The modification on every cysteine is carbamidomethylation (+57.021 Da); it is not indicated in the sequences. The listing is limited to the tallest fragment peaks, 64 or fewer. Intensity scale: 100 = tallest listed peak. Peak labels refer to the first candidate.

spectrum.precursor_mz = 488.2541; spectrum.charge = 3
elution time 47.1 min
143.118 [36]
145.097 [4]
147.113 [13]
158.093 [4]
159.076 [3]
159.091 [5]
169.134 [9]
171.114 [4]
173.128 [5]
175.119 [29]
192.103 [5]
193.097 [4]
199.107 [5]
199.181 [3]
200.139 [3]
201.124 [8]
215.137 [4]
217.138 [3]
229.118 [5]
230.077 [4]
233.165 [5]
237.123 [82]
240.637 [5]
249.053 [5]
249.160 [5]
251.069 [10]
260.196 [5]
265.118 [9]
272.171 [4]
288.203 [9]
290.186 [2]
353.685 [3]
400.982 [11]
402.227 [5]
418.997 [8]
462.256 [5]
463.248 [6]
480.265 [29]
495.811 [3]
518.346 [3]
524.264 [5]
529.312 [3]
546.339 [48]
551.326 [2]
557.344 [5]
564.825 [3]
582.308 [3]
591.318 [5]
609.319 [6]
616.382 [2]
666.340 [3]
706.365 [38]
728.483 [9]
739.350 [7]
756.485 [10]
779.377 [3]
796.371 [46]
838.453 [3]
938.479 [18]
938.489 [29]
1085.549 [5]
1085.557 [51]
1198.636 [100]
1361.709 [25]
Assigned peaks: 175.119 (y1), 524.264 (y3), 739.350 (y5), 796.371 (y6), 938.489 (y7), 1085.557 (y8), 1198.636 (y9), 1361.709 (y10), 265.118 (b2), 158.093 (y1-NH3), 591.318 (y9-NH3++), 1085.549 (b9-NH3), 237.123 (a2), 200.139 (internal-K[Methyl]G), 290.186 (internal-FK[Methyl]), 159.091 (imm W)
Candidate: TYLFK[Methyl]GSQYWR
Match confidence: 90%
Molecular formula: C71H99N17O17 | Calculated mass: 1461.7405 Da | Explained intensity: 51% | Protein match: Vitronectin (VTN, P04004) | Residues: 219-229 | Order taken from the database: S7-Q8, Y9-W10

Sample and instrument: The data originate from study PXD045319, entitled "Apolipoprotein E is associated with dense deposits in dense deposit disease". Organism of origin: Homo sapiens. Digestion protease: trypsin.